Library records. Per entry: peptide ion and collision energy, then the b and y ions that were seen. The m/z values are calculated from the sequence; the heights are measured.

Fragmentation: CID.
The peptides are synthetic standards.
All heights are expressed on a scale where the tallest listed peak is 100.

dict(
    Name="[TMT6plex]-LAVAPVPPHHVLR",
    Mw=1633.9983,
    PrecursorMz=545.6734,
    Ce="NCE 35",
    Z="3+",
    mz=[428.251, 780.518, 584.397, 855.495, 524.330, 526.312, 331.198, 758.442, 513.360, 681.450, 674.409, 379.725, 730.951, 477.785, 661.389, 262.669, 387.271, 414.291, 175.119, 343.254, 624.874, 646.883, 288.203, 556.345, 611.364, 954.563],
    intensity=[100, 61, 44, 34, 26, 21, 15, 15, 14, 9, 8, 6, 6, 4, 4, 3, 3, 3, 2, 2, 2, 2, 1, 1, 1, 1],
    label=["y(7)²⁺", "b(6)", "b(4)", "y(7)", "y(4)", "y(9)²⁺", "y(5)²⁺", "y(6)", "b(3)", "b(5)", "b(11)²⁺", "y(6)²⁺", "b(12)²⁺", "y(8)²⁺", "y(5)", "y(4)²⁺", "y(3)", "b(2)", "y(1)", "b(1)", "b(10)²⁺", "y(12)²⁺", "y(2)", "b(9)²⁺", "y(11)²⁺", "y(8)"]
)

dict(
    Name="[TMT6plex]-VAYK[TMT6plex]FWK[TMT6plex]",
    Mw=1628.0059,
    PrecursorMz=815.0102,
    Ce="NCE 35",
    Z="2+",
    mz=[1300.782, 376.276, 709.423, 1067.665, 650.895, 1229.745, 920.597, 562.355, 1066.681, 1253.745, 329.239, 400.276, 563.339, 615.376, 627.376, 534.336, 533.844, 460.802],
    intensity=[100, 67, 57, 57, 51, 51, 50, 47, 41, 38, 35, 31, 28, 19, 17, 14, 9, 4],
    label=["y(6)", "y(1)", "y(3)", "b(5)", "y(6)²⁺", "y(5)", "b(4)", "y(2)", "y(4)", "b(6)", "b(1)", "b(2)", "b(3)", "y(5)²⁺", "b(6)²⁺", "b(5)²⁺", "y(4)²⁺", "b(4)²⁺"]
)

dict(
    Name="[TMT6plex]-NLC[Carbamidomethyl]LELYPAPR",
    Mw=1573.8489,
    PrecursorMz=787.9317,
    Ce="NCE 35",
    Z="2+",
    mz=[859.455, 716.409, 972.539, 1135.602, 1118.566, 440.262, 344.213, 1231.650, 603.325, 617.328, 958.536, 845.452, 730.412, 457.297, 1232.655, 1303.692, 423.229, 272.172, 1400.745, 343.209],
    intensity=[100, 92, 70, 70, 51, 39, 35, 33, 32, 32, 26, 25, 22, 21, 20, 15, 9, 6, 5, 4],
    label=["b(5)", "y(6)", "b(6)", "b(7)", "y(9)", "y(4)", "b(1)", "y(10)", "y(5)", "b(3)", "y(8)", "y(7)", "b(4)", "b(2)", "b(8)", "b(9)", "y(7)²⁺", "y(2)", "b(10)", "y(3)"]
)

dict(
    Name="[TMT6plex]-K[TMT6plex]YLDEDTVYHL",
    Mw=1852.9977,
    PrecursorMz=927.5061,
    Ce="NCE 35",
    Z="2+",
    mz=[861.959, 793.429, 1585.851, 711.898, 978.602, 1222.672, 1422.788, 876.410, 611.840, 662.363, 632.340, 432.224, 863.576, 1107.645, 587.428, 1323.720, 269.161, 747.367, 1267.584, 750.491, 991.437, 531.293, 554.326, 1104.521],
    intensity=[100, 87, 59, 51, 49, 42, 39, 25, 21, 19, 17, 15, 13, 11, 8, 8, 7, 6, 6, 4, 3, 2, 2, 2],
    label=["b(10)²⁺", "b(9)²⁺", "b(9)", "b(8)²⁺", "b(4)", "b(6)", "b(8)", "y(7)", "b(6)²⁺", "b(7)²⁺", "y(5)", "y(3)", "b(3)", "b(5)", "b(1)", "b(7)", "y(2)", "y(6)", "y(10)", "b(2)", "y(8)", "y(4)", "b(5)²⁺", "y(9)"]
)

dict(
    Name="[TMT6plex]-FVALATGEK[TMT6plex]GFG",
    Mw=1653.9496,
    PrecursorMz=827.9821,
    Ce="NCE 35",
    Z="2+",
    mz=[790.466, 995.536, 660.428, 547.344, 924.499, 688.421, 731.465, 637.387, 1108.620, 476.307, 1179.657, 716.932, 1018.577, 766.430, 832.513, 889.534, 412.229, 639.866, 590.332, 1278.725],
    intensity=[100, 78, 70, 67, 65, 62, 60, 51, 44, 43, 41, 31, 24, 13, 7, 7, 3, 3, 2, 2],
    label=["b(11)²⁺", "y(8)", "b(4)", "b(3)", "y(7)", "b(9)²⁺", "b(5)", "y(4)", "y(9)", "b(2)", "y(10)", "b(10)²⁺", "b(8)", "y(5)", "b(6)", "b(7)", "y(6)²⁺", "y(11)²⁺", "y(10)²⁺", "y(11)"]
)

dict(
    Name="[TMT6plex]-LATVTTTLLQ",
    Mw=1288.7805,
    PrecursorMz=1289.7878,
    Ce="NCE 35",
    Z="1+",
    mz=[1143.719, 1030.635, 917.551, 614.407, 816.503, 715.455, 515.339, 414.291],
    intensity=[100, 53, 30, 17, 16, 15, 9, 4],
    label=["b(9)", "b(8)", "b(7)", "b(4)", "b(6)", "b(5)", "b(3)", "b(2)"]
)

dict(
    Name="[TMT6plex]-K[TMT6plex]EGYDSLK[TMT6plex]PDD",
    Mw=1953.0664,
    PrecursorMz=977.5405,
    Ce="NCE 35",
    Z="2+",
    mz=[911.022, 804.982, 1051.582, 903.498, 716.471, 587.428, 1238.610, 703.382, 1251.698, 526.295, 773.492, 816.466, 853.508, 936.555, 1138.615, 1367.653, 1018.525],
    intensity=[100, 78, 41, 26, 6, 5, 5, 4, 4, 2, 2, 2, 2, 2, 2, 2, 1],
    label=["b(10)²⁺", "b(8)²⁺", "b(5)", "y(6)", "b(2)", "b(1)", "y(9)", "y(4)", "b(7)", "b(5)²⁺", "b(3)", "y(5)", "b(9)²⁺", "b(4)", "b(6)", "y(10)", "y(7)"]
)

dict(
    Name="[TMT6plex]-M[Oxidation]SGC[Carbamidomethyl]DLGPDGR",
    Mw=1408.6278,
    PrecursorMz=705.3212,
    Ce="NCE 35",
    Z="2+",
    mz=[614.326, 796.317, 232.140, 1178.502, 909.401],
    intensity=[100, 67, 58, 58, 8],
    label=["y(6)", "b(5)", "y(2)", "b(9)", "b(6)"]
)

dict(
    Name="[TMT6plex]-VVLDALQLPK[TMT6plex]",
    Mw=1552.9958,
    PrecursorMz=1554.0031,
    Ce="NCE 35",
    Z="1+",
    mz=[1081.682, 968.598, 656.418, 840.539, 727.455, 898.592, 473.328, 586.413, 1225.772, 714.471, 1126.703, 541.391, 1013.619, 827.555, 1178.735],
    intensity=[100, 89, 37, 28, 23, 22, 19, 7, 7, 6, 5, 4, 4, 3, 2],
    label=["b(8)", "b(7)", "b(4)", "b(6)", "b(5)", "y(6)", "y(2)", "y(3)", "y(9)", "y(4)", "y(8)", "b(3)", "y(7)", "y(5)", "b(9)"]
)

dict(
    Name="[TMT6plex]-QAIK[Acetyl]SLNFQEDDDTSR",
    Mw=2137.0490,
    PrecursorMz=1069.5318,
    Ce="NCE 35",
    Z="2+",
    mz=[1426.608, 1596.714, 712.456, 593.253, 1545.811, 1226.492, 1026.615, 1660.838, 1775.865, 542.350, 429.266, 478.226, 1780.835, 363.199, 1173.683, 799.488, 1112.449, 358.229, 1339.576, 1430.784, 708.279, 1709.798, 912.572, 1301.741, 837.322, 965.381, 1963.945, 713.808, 798.860, 982.476, 830.923, 1876.913, 587.345, 670.292, 855.402],
    intensity=[100, 77, 65, 63, 62, 59, 55, 51, 50, 49, 47, 45, 45, 40, 39, 38, 37, 34, 33, 31, 27, 27, 26, 24, 19, 13, 6, 5, 3, 3, 2, 2, 1, 1, 1],
    label=["y(12)", "y(13)", "b(4)", "y(5)", "b(11)", "y(10)", "b(7)", "b(12)", "b(13)", "b(3)", "b(2)", "y(4)", "y(15)", "y(3)", "b(8)", "b(5)", "y(9)", "b(1)", "y(11)", "b(10)", "y(6)", "y(14)", "b(6)", "b(9)", "y(7)", "y(8)", "b(15)", "y(12)²⁺", "y(13)²⁺", "b(15)²⁺", "b(12)²⁺", "b(14)", "b(8)²⁺", "y(11)²⁺", "y(14)²⁺"]
)

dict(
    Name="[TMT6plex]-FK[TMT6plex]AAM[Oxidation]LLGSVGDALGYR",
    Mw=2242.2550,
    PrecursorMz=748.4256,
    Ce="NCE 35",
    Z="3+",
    mz=[579.325, 625.391, 832.976, 994.495, 568.849, 697.418, 438.789, 512.307, 653.901, 684.353, 719.872, 850.442, 868.495, 925.036, 937.474, 1107.579, 376.190, 403.270, 554.293, 694.352, 734.497, 775.462, 953.547, 1035.079],
    intensity=[100, 91, 82, 73, 64, 45, 36, 36, 36, 18, 18, 18, 18, 18, 18, 18, 9, 9, 9, 9, 9, 9, 9, 9],
    label=["y(5)", "b(7)²⁺", "b(12)²⁺", "y(10)", "b(6)²⁺", "b(9)²⁺", "b(4)²⁺", "b(5)²⁺", "b(8)²⁺", "y(13)²⁺", "y(14)²⁺", "y(8)", "b(13)²⁺", "b(14)²⁺", "y(9)", "y(11)", "y(7)²⁺", "b(3)²⁺", "y(11)²⁺", "y(6)", "b(2)", "b(11)²⁺", "b(15)²⁺", "b(16)²⁺"]
)

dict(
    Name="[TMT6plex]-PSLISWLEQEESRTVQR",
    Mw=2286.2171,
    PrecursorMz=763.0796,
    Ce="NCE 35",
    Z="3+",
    mz=[1057.060, 727.455, 640.423, 566.789, 880.950, 527.339, 913.534, 1155.661, 1026.619, 937.492, 943.497, 824.408, 892.973, 503.294, 373.717, 746.427, 993.031, 438.238, 981.008, 687.852, 414.255, 631.310, 780.892, 659.395, 875.469, 1541.805, 502.760, 402.246, 1132.571, 1412.762, 303.178, 1283.720, 330.201, 1004.512, 252.150, 327.223, 1261.613, 1374.697],
    intensity=[100, 86, 70, 61, 51, 45, 44, 44, 39, 38, 38, 37, 32, 30, 28, 23, 23, 18, 18, 17, 14, 14, 13, 10, 10, 10, 8, 7, 7, 7, 6, 6, 4, 4, 3, 1, 1, 1],
    label=["b(16)²⁺", "b(5)", "b(4)", "y(9)²⁺", "y(14)²⁺", "b(3)", "b(6)", "b(8)", "b(7)", "y(15)²⁺", "b(14)²⁺", "y(13)²⁺", "b(13)²⁺", "y(4)", "y(6)²⁺", "y(6)", "b(15)²⁺", "y(7)²⁺", "y(16)²⁺", "y(11)²⁺", "b(2)", "y(10)²⁺", "y(12)²⁺", "y(5)", "y(7)", "b(11)", "y(8)²⁺", "y(3)", "y(9)", "b(10)", "y(2)", "b(9)", "y(5)²⁺", "y(8)", "y(4)²⁺", "b(1)", "y(10)", "y(11)"]
)

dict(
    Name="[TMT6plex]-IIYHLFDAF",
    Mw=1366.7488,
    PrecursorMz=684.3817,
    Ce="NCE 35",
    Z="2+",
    mz=[601.842, 566.324, 378.734, 435.276, 869.545, 756.461, 508.810, 499.219, 619.402, 612.303, 1016.613, 456.338, 343.254, 352.150, 1025.509, 513.258, 749.362, 912.425, 1202.677],
    intensity=[100, 85, 29, 29, 23, 19, 17, 16, 16, 7, 6, 5, 4, 4, 3, 2, 2, 2, 1],
    label=["b(8)²⁺", "b(7)²⁺", "b(4)²⁺", "b(5)²⁺", "b(5)", "b(4)", "b(6)²⁺", "y(4)", "b(3)", "y(5)", "b(6)", "b(2)", "b(1)", "y(3)", "y(8)", "y(8)²⁺", "y(6)", "y(7)", "b(8)"]
)